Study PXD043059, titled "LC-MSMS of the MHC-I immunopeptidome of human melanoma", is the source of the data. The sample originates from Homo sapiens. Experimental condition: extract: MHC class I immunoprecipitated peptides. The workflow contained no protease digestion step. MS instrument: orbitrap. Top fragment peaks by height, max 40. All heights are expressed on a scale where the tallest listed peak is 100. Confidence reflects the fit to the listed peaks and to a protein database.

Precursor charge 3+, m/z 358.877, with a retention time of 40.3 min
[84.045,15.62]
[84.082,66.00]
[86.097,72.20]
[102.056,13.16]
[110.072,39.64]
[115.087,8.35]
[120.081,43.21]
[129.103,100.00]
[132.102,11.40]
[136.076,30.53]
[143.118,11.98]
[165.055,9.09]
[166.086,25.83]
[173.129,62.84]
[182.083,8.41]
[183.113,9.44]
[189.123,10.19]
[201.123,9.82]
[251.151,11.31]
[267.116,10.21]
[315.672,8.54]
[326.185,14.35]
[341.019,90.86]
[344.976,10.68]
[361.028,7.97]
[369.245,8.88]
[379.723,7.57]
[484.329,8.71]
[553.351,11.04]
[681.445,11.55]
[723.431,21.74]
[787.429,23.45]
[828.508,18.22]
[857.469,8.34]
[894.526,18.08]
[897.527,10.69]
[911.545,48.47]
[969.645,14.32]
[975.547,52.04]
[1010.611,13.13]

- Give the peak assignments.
  84.082 is imm. K-NH3, 86.097 is imm. L/I, 110.072 is imm. H, 120.081 is imm. F, 132.102 is y1, 183.113 is b2-CH4SO, 189.123 is y2, 326.185 is y3, 553.351 is y5, 681.445 is y6, 828.508 is y7, 911.545 is y8-CH4SO, 975.547 is y8

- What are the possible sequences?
  VM[Oxidation]FKKVHGL
Confidence: very strong, 99%

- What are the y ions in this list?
  y1, y2, y3, y5, y6, y7 and y8.

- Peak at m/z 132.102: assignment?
  m/z 132.102 is labelled y1, which refers to the last residue (L), charge 1+.